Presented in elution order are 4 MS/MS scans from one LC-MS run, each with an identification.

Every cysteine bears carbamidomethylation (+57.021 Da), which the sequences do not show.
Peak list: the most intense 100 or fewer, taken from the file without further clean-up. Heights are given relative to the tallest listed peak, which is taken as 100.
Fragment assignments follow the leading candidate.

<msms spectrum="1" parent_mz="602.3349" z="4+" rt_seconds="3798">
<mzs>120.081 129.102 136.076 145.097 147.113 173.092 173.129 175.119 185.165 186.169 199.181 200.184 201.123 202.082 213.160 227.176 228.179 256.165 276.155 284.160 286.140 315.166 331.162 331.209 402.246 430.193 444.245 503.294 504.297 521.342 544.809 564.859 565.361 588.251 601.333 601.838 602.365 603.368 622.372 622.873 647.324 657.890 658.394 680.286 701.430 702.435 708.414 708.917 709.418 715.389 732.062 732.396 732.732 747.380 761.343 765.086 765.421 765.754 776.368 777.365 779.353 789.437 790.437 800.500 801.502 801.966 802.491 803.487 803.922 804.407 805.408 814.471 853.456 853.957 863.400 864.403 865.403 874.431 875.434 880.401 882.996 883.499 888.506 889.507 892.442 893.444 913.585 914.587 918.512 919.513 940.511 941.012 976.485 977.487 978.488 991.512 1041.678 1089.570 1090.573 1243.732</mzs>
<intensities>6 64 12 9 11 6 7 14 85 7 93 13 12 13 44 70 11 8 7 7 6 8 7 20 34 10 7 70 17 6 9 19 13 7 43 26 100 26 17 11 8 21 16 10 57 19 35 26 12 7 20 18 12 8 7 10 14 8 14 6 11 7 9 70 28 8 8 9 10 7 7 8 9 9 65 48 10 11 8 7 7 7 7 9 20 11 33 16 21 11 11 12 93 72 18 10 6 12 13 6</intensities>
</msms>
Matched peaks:
175.119,y1
331.209,y3
402.246,y4
503.294,y5
701.430,y7
800.500,y8
913.585,y9
1041.678,y10
521.342,y10^2
564.859,y11^2
1243.732,y12
622.372,y12^2
657.890,y13^2
708.414,y14^2
882.996,y17^2
940.511,y18^2
732.062,y21^3
765.086,y22^3
213.160,b2
805.408,b7
892.442,b8
991.512,b9
747.380,b14^2
803.922,b15^2
853.456,b16^2
874.431,b8-H2O
185.165,a2
145.097,TA-CO internal
173.092,TA internal
173.129,VT-CO internal
201.123,VT internal
286.140,VAD internal
315.166,ADK internal
331.162,N[Deamidated]SK internal
430.193,ADKD internal
444.245,N[Deamidated]SKI internal
136.076,imm. Y
186.169,a2 M+1
504.297,y5 M+1
565.361,y11^2 M+1
622.873,y12^2 M+1
658.394,y13^2 M+1
702.435,y7 M+1
708.917,y14^2 M+1
709.418,y14^2 M+2
732.396,y21^3 M+1
732.732,y21^3 M+2
765.421,y22^3 M+1
765.754,y22^3 M+2
801.502,y8 M+1
853.957,b16^2 M+1
875.434,b8-H2O M+1
883.499,y17^2 M+1
893.444,b8 M+1
914.587,y9 M+1
941.012,y18^2 M+1
Assignment: IVADKDYSVTAN[Deamidated]SKIVVVTAGVR
Match confidence: almost certain
Protein match: L-lactate dehydrogenase B chain (LDHB, P07195)
Neutral mass: 2405.310 Da

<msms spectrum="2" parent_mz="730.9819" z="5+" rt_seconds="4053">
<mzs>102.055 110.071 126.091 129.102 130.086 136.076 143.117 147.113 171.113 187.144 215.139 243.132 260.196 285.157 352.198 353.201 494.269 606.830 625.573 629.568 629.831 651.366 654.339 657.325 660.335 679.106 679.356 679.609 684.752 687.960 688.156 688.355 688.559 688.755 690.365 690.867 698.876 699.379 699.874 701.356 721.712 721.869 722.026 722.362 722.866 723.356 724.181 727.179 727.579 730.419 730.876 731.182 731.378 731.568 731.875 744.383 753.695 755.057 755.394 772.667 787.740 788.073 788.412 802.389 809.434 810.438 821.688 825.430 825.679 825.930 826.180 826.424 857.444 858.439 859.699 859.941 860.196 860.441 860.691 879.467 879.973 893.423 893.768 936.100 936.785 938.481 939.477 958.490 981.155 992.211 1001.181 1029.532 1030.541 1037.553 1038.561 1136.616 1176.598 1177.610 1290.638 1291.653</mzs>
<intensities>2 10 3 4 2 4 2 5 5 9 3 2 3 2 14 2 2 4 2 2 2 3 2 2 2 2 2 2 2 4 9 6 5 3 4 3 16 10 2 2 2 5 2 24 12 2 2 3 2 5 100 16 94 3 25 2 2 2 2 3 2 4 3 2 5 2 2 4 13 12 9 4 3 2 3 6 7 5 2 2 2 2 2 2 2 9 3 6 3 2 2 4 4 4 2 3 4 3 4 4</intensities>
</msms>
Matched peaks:
147.113,y1
260.196,y2
651.366,y5
809.434,y7
938.481,y8
1037.553,y9
1136.616,y10
879.467,y15^2
1029.532,y26^3
215.139,b2
352.198,b3
129.102,y1-H2O
130.086,y1-NH3
187.144,a2
727.179,prec-H2O^5
494.269,KEVH internal
102.055,imm. E
110.071,imm. H
136.076,imm. Y
353.201,b3 M+1
810.438,y7 M+1
879.973,y15^2 M+1
939.477,y8 M+1
1038.561,y9 M+1
Assignment: TLHPDLGTDKDKEQWKEVHKQVVESAYEVIK with an M+1 precursor
Match confidence: highly likely
Protein match: L-lactate dehydrogenase A chain (LDHA, P00338)
Neutral mass: 3649.873 Da (M+1 peak)

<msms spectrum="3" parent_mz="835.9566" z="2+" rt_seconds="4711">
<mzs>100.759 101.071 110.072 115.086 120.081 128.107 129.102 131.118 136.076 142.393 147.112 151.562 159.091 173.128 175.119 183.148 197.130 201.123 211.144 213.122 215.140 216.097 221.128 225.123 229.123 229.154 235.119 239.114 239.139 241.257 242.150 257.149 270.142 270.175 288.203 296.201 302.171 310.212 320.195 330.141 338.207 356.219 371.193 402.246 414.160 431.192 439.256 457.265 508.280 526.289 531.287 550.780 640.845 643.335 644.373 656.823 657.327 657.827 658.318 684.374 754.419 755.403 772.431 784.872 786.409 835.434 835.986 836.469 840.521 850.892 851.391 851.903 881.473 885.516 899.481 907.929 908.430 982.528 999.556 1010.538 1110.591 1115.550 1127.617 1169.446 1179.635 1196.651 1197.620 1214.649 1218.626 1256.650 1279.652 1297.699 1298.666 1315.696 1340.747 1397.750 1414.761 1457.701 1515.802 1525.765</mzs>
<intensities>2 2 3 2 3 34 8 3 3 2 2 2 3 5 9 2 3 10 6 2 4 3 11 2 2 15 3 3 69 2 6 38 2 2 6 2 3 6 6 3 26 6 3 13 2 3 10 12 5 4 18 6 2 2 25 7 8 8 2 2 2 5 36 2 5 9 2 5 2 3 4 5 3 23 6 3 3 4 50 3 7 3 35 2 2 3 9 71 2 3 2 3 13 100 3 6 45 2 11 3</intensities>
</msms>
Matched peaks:
175.119,y1
288.203,y2
402.246,y3
531.287,y4
644.373,y5
772.431,y6
885.516,y7
999.556,y8
1127.617,y9
1214.649,y10
1315.696,y11
1414.761,y12
1515.802,y13
257.149,b2
356.219,b3
457.265,b4
899.481,b8
754.419,y6-H2O
755.403,y6-NH3
982.528,y8-NH3
1110.591,y9-NH3
1197.620,y10-NH3
1298.666,y11-NH3
1397.750,y12-NH3
239.139,b2-H2O
338.207,b3-H2O
439.256,b4-H2O
526.289,b5-H2O
881.473,b8-H2O
128.107,a1
229.154,a2
173.128,TV-CO internal
201.123,TV internal
216.097,SQ internal
242.150,LQ internal
302.171,TVT internal
330.141,SQN internal
371.193,QLE internal
431.192,TSQN internal
101.071,imm. Q
Assignment: [Acetyl]-LTVTSQNLQLENLR
Match confidence: almost certain
Protein match: HLA class II histocompatibility antigen gamma chain (CD74, P04233)
Neutral mass: 1669.899 Da

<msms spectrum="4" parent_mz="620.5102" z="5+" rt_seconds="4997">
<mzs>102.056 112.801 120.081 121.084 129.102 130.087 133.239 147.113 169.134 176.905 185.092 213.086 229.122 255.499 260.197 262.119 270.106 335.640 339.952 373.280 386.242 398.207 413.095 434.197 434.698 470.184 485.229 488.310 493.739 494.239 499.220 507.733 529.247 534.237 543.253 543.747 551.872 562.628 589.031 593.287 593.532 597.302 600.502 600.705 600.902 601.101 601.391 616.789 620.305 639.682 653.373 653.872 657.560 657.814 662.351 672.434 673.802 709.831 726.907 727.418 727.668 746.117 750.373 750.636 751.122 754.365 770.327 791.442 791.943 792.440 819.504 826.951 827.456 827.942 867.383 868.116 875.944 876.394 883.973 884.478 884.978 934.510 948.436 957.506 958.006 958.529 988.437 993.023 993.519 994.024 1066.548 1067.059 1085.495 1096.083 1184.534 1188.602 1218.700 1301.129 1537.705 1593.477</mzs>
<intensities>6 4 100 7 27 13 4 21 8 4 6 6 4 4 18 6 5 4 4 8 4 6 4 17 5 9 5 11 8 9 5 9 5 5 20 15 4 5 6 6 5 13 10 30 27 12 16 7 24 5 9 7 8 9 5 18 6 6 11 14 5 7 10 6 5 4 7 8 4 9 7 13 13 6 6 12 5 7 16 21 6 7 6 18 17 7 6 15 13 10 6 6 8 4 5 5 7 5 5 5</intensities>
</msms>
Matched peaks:
147.113,y1
260.197,y2
373.280,y3
488.310,y4
601.391,y5
672.434,y6
819.504,y7
934.510,y8
653.373,y11^2
726.907,y12^2
791.442,y13^2
826.951,y14^2
883.973,y15^2
957.506,y16^2
993.023,y17^2
662.351,y17^3
1066.548,y18^2
1188.602,y20^2
600.705,y26^5
593.287,b11^2
129.102,y1-H2O
130.087,y1-NH3
657.814,b12-H2O^2
169.134,a2
398.207,PDGK internal
102.056,imm. E
120.081,imm. F
121.084,imm. F M+1
600.902,y26^5 M+1
601.101,y26^5 M+2
653.872,y11^2 M+1
791.943,y13^2 M+1
827.456,y14^2 M+1
884.478,y15^2 M+1
884.978,y15^2 M+2
958.006,y16^2 M+1
993.519,y17^2 M+1
994.024,y17^2 M+2
Assignment: VPDGKPEN[Deamidated]EFAFNAEFKDKDFAIDIIK
Match confidence: highly likely
Alternatives: VPDGKPENEFAFNAEFKDKDFAIDIIK with an M+1 precursor (less likely)
Protein match: Inorganic pyrophosphatase (PPA1, Q15181)
Neutral mass: 3097.515 Da

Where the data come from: Organism of origin: Homo sapiens. The enzyme used for digestion was trypsin. The data were collected using HCD fragmentation.